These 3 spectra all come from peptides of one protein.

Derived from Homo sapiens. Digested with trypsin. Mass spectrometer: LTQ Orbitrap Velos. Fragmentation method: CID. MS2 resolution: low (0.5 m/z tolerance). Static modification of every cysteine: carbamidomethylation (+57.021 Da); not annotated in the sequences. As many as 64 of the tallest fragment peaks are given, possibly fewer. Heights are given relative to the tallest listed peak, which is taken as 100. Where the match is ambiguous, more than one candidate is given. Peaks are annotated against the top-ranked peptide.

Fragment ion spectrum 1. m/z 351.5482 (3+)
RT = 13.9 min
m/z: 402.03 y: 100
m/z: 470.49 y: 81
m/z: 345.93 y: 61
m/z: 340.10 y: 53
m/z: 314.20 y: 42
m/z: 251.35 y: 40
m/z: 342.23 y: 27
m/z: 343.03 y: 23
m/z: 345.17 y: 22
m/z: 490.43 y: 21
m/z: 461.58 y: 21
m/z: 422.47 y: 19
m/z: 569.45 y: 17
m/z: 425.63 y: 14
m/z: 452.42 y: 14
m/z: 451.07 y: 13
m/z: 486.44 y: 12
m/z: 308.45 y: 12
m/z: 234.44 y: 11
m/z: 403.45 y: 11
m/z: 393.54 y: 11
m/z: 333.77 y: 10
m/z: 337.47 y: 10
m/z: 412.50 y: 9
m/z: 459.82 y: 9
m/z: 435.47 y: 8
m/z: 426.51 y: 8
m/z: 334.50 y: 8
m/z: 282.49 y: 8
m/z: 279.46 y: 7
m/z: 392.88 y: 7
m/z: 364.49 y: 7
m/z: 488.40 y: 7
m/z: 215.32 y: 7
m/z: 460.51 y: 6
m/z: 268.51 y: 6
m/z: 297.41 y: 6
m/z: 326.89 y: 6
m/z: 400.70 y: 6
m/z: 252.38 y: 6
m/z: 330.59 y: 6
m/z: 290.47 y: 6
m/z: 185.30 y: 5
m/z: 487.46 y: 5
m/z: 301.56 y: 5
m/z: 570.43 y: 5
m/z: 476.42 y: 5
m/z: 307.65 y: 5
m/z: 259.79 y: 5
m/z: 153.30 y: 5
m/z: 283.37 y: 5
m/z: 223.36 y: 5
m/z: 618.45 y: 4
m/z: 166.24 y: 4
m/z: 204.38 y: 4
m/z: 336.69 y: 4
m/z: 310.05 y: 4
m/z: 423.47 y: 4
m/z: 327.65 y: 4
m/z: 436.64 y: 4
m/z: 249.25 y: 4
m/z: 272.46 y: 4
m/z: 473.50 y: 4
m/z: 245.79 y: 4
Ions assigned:
153.30 → y1
290.47 → y2
403.45 → y3
490.43 → y4
618.45 → y5
402.03 → y7²⁺
470.49 → y8²⁺
314.20 → y8³⁺
251.35 → b2
364.49 → b3
435.47 → b4
451.07 → b8²⁺
461.58 → y8-H2O²⁺
Proposed peptide: IHLAQSLHK[Label:13C(6)] [secure, 99%]

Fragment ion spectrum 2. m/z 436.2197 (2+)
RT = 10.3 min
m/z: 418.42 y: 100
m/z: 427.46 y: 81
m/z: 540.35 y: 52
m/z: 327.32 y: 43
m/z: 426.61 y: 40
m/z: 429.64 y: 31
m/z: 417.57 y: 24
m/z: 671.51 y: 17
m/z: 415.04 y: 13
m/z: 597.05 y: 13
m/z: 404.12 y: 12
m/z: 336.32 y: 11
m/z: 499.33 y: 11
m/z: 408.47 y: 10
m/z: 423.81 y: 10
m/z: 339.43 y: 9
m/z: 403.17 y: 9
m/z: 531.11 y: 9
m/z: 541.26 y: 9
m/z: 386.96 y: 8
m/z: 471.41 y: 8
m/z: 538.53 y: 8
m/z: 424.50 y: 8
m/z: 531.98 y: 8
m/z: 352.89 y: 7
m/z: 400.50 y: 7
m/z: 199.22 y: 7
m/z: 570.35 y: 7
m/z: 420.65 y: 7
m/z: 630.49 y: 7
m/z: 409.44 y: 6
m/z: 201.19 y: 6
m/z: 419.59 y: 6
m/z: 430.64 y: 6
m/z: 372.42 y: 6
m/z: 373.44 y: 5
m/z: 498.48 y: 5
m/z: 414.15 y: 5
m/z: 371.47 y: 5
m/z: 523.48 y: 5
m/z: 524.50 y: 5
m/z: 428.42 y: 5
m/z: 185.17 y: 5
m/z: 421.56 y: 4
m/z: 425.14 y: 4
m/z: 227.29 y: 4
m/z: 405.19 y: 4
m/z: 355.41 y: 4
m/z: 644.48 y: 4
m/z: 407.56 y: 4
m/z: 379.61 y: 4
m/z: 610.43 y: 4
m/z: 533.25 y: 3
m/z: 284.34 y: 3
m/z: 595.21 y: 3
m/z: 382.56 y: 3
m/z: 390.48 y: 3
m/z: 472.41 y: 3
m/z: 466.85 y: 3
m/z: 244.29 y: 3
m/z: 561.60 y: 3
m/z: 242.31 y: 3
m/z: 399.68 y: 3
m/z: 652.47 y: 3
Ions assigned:
185.17 → y1
242.31 → y2
339.43 → y3
499.33 → y4
570.35 → y5
671.51 → y6
336.32 → y6²⁺
201.19 → b2
533.25 → b5
630.49 → b6
284.34 → b3-H2O
355.41 → b4-H2O
427.46 → p-H2O²⁺
Proposed peptide: LSTACPGR[Label:13C(6)15N(4)] [secure, 99%]

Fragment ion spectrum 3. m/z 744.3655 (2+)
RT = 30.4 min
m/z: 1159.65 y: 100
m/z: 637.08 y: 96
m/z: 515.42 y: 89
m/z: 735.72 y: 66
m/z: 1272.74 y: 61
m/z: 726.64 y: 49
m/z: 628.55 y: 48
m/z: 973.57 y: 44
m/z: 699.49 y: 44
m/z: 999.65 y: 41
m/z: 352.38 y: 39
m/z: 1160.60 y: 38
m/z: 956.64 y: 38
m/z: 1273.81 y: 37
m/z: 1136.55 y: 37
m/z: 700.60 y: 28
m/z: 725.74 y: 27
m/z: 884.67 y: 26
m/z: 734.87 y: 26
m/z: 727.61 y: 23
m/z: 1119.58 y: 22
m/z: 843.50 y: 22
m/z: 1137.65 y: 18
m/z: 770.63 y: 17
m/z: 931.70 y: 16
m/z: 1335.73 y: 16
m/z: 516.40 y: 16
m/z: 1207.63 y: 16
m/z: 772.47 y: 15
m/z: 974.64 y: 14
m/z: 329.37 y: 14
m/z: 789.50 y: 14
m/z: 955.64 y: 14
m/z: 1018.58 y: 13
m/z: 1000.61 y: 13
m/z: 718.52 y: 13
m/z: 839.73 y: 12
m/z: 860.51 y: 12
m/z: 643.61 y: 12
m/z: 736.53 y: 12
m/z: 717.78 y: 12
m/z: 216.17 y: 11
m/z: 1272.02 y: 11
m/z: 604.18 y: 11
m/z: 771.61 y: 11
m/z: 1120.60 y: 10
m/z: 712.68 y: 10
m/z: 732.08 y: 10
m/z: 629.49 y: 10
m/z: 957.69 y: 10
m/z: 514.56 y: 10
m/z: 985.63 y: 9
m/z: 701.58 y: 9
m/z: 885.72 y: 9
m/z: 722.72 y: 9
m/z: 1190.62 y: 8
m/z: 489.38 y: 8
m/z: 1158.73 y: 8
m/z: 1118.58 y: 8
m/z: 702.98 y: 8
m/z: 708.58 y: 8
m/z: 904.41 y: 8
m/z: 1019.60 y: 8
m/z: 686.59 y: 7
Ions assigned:
352.38 → y3
515.42 → y4
628.55 → y5
699.49 → y6
770.63 → y7
884.67 → y8
999.65 → y9
1159.65 → y10
1272.74 → y11
637.08 → y11²⁺
216.17 → b2
329.37 → b3
489.38 → b4
718.52 → b6
789.50 → b7
860.51 → b8
973.57 → b9
1136.55 → b10
1207.63 → b11
1335.73 → b12
772.47 → b7-NH3
843.50 → b8-NH3
955.64 → b9-H2O
1118.58 → b10-H2O
1119.58 → b10-NH3
1190.62 → b11-NH3
735.72 → p-H2O²⁺
516.40 → y4 isotope
629.49 → y5 isotope
771.61 → y7 isotope
885.72 → y8 isotope
974.64 → b9 isotope
1000.61 → y9 isotope
1120.60 → b10-NH3 isotope
1137.65 → b10 isotope
1160.60 → y10 isotope
1273.81 → y11 isotope
Proposed peptide: SQICDNAALYAQK[Label:13C(6)] [secure, 99%]

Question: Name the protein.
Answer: Exportin-2 (CSE1L, P55060).

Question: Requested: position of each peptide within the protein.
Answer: SQICDNAALYAQK (269-281), IHLAQSLHK (926-934), LSTACPGR (935-942).

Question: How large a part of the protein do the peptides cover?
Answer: 3% of the sequence (30 out of 971 residues).